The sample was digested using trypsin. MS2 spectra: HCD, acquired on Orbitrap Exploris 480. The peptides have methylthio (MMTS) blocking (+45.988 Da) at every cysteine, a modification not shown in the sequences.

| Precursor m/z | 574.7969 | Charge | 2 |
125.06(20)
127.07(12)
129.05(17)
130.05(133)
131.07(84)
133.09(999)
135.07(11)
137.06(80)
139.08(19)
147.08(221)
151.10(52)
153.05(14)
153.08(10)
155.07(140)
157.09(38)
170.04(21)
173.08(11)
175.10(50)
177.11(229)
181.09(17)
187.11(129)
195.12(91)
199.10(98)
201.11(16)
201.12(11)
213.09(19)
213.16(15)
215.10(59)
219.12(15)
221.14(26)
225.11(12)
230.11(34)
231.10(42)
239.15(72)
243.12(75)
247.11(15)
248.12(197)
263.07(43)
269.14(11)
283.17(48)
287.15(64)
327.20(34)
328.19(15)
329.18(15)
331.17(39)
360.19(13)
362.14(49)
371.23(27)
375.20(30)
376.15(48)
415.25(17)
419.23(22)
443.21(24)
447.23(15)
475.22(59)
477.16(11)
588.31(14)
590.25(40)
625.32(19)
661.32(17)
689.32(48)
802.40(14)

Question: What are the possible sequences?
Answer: DVLDM[Oxidation]VLVTQ (prob. 99%)

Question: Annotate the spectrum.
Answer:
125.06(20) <?>
127.07(12) <?>
129.05(17) <?>
130.05(133) <y_1-17>
131.07(84) <?>
133.09(999) <?>
135.07(11) <?>
137.06(80) <?>
139.08(19) <?>
147.08(221) <y_1>
151.10(52) <?>
153.05(14) <?>
153.08(10) <?>
155.07(140) <?>
157.09(38) <?>
170.04(21) <?>
173.08(11) <?>
175.10(50) <?>
177.11(229) <?>
181.09(17) <?>
187.11(129) <a_2>
195.12(91) <?>
199.10(98) <?>
201.11(16) <?>
201.12(11) <?>
213.09(19) <?>
213.16(15) <?>
215.10(59) <b_2>
219.12(15) <?>
221.14(26) <?>
225.11(12) <?>
230.11(34) <y_2-18>
231.10(42) <y_2-17>
239.15(72) <?>
243.12(75) <?>
247.11(15) <?>
248.12(197) <y_2>
263.07(43) <?>
269.14(11) <?>
283.17(48) <?>
287.15(64) <?>
327.20(34) <?>
328.19(15) <b_3>
329.18(15) <y_3-18>
331.17(39) <?>
360.19(13) <int(M[Oxidation]VL)>
362.14(49) <int(DM[Oxidation]V)>
371.23(27) <?>
375.20(30) <?>
376.15(48) <int(LDM[Oxidation])>
415.25(17) <?>
419.23(22) <?>
443.21(24) <b_4>
447.23(15) <?>
475.22(59) <int(VLDM[Oxidation])>
477.16(11) <?>
588.31(14) <?>
590.25(40) <b_5>
625.32(19) <b_6-64>
661.32(17) <a_6>
689.32(48) <b_6>
802.40(14) <b_7>

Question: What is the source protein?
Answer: Band 7 domain-containing protein (AXG93_2931s1000, A0A176VVM3), residues 224 to 233.

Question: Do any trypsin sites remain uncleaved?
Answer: No site was missed.

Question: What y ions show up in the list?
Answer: y1 and y2.